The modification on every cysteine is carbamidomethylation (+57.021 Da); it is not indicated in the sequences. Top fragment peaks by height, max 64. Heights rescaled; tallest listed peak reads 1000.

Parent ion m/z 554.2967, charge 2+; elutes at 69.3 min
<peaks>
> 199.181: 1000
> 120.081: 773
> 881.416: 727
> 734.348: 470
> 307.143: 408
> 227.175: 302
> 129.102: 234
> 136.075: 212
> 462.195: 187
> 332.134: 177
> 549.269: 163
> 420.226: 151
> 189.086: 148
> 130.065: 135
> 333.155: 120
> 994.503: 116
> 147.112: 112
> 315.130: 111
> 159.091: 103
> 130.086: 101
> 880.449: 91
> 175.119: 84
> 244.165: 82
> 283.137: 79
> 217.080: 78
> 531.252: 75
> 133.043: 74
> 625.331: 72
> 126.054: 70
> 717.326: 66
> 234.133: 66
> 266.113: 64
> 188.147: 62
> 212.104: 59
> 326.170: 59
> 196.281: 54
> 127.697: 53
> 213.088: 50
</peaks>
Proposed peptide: LLFGQEICK
Confidence: almost certain, 99%
Not ruled out: none close
Share of listed intensity explained: 73%
Interpreted peaks: 120.081 imm(F); 129.102 y1-H2O; 130.086 y1-NH3; 133.043 imm(C(cam)); 147.112 y1; 199.181 a2; 227.175 b2; 307.143 y2; 315.130 internal GQE; 333.155 internal FGQ; 420.226 y3; 462.195 internal FGQE; 549.269 y4; 717.326 y6-NH3; 734.348 y6; 881.416 y7; 994.503 y8

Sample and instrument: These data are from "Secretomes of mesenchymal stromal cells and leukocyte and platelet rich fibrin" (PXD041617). Sample species: Homo sapiens. Experimental condition: material: L-PRF conditioned medium; extract: conditioned medium, 3 kDa ultrafiltration. Peptides were generated by digestion with trypsin. Setup: LTQ Orbitrap Elite, HCD.